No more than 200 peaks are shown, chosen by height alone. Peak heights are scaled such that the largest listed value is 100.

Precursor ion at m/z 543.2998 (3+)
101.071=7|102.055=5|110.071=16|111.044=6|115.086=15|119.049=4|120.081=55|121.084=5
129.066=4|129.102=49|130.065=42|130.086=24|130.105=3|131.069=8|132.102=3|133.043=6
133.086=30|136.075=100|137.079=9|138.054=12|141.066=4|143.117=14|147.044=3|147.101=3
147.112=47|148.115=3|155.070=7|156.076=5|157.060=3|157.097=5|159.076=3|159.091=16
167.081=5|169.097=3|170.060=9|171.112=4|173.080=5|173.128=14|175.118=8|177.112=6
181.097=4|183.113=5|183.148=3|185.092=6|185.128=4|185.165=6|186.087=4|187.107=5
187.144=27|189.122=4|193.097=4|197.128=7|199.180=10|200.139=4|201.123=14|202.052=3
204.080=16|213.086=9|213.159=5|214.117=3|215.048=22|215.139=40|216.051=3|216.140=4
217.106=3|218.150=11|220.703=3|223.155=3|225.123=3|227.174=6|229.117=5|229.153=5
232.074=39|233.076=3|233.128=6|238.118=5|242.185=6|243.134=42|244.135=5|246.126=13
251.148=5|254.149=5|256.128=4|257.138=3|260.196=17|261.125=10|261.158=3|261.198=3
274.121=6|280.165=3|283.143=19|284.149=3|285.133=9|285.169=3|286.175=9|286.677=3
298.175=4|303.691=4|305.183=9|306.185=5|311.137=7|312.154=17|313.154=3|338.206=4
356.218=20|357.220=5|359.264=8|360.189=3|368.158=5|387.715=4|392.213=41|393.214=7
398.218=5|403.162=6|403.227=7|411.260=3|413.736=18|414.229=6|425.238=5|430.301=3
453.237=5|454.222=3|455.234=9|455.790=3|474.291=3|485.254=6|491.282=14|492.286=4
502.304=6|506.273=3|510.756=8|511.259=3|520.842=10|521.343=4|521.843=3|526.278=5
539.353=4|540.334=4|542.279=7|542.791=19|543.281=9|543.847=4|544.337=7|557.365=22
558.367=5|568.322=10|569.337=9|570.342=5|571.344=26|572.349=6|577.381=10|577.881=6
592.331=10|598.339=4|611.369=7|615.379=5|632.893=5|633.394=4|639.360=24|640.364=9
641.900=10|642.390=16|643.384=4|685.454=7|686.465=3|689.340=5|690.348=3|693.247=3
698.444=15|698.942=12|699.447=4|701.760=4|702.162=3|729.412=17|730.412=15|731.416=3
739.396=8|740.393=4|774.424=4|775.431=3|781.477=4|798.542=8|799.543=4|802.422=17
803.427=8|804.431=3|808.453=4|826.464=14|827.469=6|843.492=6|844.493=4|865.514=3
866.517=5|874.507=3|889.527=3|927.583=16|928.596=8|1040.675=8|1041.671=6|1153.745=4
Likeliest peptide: GIFHIAYPSAPDVLK
How sure: confident
Lower-ranked matches: none
Precursor error: +0.4 ppm
Cleavages seen: 11 of 14
Neutral mass: 1626.878 Da
Cleavage: one end was not made by the enzyme
Residues whose order the peaks leave open: G1-I2, F3-H4, S9-A10
Annotated peaks:
Imm-H	110.071
Imm-F	120.081
Imm-F isotope	121.084
y1-H2O	129.102
y1-NH3	130.086
y1-H2O isotope	130.105
Imm-Y	136.075
Imm-Y isotope	137.079
a2	143.117
y1	147.112
y1 isotope	148.115
b2	171.112
int(PSA-H2O)	238.118
y2-H2O	242.185
int(PSA)	256.128
y2	260.196
y2 isotope	261.198
y5++	286.175
y5++ isotope	286.677
int(PDV)	312.154
int(PDV) isotope	313.154
y3	359.264
int(IFH)	398.218
y8++	413.736
int(PDVL)	425.238
b4	455.234
y4	474.291
b5	568.322
y5	571.344
y5 isotope	572.349
b6	639.360
b6 isotope	640.364
y7	729.412
y7 isotope	730.412
y7 2nd isotope	731.416
a7	774.424
a7 isotope	775.431
b7	802.422
b7 isotope	803.427
b7 2nd isotope	804.431
y8-H2O	808.453
y8	826.464
y8 isotope	827.469

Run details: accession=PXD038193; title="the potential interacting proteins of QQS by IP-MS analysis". Organism: Arabidopsis thaliana. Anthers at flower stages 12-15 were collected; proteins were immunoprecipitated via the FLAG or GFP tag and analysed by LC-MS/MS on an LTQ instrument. Sample details: material: anthers; time: flower stage 12-15; genotype: wild type; extract: anti-FLAG immunoprecipitation. Digestion protease: trypsin. The peptide ions were fragmented by HCD; the mass spectrometer was LTQ.